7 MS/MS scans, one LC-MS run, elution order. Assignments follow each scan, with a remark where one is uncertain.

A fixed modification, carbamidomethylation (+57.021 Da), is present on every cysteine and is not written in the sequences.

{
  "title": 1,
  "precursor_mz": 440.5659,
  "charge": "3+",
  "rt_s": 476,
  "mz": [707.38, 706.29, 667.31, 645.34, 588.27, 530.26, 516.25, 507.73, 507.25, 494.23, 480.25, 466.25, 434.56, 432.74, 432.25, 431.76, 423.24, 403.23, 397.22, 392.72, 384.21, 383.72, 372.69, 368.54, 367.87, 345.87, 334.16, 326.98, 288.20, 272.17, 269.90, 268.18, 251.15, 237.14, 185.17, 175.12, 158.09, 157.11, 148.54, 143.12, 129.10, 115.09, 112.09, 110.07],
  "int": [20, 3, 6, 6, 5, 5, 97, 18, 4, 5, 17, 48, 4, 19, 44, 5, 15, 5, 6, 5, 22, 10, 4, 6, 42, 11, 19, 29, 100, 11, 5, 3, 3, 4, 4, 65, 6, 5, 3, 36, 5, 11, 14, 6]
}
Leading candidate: no confident match

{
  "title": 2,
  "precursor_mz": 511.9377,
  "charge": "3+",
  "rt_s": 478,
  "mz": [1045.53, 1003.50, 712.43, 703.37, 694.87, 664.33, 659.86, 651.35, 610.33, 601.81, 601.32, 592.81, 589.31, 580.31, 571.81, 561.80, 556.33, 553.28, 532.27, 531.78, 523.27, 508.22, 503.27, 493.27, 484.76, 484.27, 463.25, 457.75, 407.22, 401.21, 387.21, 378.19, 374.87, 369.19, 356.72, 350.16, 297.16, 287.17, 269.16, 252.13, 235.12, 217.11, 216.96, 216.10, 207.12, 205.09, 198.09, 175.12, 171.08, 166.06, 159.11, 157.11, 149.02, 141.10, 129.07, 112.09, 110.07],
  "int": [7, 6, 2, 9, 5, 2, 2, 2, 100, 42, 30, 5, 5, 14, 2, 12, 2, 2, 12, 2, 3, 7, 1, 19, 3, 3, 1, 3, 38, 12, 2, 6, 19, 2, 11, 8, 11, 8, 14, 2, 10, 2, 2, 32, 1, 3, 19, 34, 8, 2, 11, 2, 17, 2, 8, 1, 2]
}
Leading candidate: no reliable match

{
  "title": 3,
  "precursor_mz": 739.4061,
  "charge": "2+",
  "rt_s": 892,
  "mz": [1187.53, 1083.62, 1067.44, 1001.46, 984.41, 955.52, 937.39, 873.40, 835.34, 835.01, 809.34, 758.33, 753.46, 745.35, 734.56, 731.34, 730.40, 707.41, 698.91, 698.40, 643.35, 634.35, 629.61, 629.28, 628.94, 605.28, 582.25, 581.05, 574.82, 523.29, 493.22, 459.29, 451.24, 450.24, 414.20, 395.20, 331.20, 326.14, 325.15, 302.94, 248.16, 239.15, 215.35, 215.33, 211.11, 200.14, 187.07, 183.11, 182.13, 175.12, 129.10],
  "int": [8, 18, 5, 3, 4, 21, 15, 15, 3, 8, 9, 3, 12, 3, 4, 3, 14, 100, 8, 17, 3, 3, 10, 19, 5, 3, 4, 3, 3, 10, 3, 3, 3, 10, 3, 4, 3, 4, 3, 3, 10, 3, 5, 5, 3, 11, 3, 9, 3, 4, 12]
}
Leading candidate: VREGLVVSDKM[Oxidation]TK
How sure: more likely than not, 80%
Not ruled out: nothing close
Peak annotations:
707.41,precursor-CH4SO 2+
955.52,b9
1083.62,b10
730.40,precursor-H2O 2+
129.10,y1-H2O
753.46,b7
523.29,y4
248.16,y2
395.20,y3
459.29,y4-CH4SO
239.15,b2-NH3
331.20,y3-CH4SO

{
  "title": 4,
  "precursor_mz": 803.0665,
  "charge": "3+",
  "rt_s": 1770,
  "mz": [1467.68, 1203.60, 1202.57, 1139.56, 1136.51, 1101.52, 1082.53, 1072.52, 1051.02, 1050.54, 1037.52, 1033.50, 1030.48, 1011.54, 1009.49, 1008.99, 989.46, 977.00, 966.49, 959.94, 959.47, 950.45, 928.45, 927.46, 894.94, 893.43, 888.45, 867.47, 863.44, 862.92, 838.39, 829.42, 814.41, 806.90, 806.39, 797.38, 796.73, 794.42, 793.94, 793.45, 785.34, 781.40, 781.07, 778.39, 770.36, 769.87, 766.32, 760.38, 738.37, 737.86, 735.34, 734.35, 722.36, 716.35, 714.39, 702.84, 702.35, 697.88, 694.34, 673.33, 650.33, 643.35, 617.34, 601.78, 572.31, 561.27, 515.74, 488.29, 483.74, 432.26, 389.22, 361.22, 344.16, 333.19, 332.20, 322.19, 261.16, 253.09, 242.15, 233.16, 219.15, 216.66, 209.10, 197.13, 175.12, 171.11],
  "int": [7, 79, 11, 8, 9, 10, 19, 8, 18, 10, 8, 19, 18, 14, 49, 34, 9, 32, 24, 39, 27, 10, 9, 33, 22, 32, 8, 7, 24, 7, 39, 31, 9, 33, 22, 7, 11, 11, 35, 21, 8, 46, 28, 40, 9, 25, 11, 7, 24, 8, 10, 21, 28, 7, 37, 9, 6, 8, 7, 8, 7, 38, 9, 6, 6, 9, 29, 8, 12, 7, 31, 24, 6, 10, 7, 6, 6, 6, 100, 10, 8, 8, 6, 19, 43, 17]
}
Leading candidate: none found

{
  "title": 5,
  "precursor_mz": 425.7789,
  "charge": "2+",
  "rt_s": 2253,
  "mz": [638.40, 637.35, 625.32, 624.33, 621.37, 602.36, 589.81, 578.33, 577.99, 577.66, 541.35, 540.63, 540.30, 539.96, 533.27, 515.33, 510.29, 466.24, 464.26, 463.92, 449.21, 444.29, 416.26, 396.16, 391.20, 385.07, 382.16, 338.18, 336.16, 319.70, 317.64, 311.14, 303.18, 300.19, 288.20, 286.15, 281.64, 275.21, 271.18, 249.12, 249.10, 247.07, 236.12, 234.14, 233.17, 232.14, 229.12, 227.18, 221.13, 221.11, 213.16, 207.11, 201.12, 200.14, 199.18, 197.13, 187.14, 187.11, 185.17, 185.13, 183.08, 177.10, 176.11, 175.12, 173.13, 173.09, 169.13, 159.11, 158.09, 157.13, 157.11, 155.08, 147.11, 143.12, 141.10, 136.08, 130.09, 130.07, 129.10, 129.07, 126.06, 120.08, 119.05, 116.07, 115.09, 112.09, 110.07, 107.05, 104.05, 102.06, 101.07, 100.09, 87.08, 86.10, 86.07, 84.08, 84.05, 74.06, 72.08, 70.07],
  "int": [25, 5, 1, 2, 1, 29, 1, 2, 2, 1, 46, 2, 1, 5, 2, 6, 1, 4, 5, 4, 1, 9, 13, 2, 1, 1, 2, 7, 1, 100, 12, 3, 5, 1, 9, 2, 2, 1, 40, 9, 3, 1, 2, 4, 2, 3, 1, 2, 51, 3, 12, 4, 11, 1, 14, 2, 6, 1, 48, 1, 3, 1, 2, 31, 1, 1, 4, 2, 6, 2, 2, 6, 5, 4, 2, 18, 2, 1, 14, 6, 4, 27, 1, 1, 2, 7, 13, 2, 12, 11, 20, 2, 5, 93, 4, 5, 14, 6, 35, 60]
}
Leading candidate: LVPPGVLR
How sure: more likely than not, 65%
Not ruled out: nothing close
Peak annotations:
319.70,y6 2+
86.10,L/I immonium
70.07,P immonium
185.17,a2
541.35,y5
271.18,y5 2+
72.08,V immonium
175.12,y1
638.40,y6
213.16,b2
444.29,y4
288.20,y2
112.09,R-NH3 immonium
158.09,y1-NH3
155.08,int(PG)
169.13,int(VP-CO)
197.13,int(VP)
157.11,y1-H2O
621.37,y6-NH3

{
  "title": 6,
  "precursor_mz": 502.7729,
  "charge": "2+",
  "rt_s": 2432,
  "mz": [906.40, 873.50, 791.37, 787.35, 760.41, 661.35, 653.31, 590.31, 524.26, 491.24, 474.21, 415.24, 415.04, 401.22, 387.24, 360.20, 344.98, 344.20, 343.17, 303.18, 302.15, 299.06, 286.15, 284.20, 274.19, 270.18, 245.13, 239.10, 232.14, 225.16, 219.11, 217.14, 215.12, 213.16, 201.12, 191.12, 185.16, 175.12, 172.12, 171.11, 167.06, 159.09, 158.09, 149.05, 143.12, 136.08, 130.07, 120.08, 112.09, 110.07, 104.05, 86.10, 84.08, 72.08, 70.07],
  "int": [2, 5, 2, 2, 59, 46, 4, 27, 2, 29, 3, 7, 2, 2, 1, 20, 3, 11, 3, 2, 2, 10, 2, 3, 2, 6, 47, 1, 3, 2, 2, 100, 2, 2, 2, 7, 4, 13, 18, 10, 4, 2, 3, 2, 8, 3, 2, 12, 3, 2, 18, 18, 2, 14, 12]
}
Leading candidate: unknown

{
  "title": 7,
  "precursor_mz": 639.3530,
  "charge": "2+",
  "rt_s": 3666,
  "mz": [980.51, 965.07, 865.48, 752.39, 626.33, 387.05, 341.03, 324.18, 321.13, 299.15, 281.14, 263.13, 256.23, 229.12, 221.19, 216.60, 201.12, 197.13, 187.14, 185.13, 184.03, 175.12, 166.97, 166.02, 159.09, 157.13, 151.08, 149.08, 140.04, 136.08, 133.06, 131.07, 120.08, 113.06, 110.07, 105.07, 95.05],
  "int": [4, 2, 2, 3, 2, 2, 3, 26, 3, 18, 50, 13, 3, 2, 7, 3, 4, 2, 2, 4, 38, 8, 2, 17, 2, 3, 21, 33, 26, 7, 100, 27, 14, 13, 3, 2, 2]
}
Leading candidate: not identified

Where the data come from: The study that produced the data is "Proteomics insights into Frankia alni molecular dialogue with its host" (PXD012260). In terms of species, the sample is from Frankia alni ACN14a. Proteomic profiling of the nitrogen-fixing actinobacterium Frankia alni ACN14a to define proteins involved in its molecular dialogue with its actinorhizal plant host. Sample details: strain: ACN14a. Protease used: trypsin. What were the spectra measured on? Q Exactive.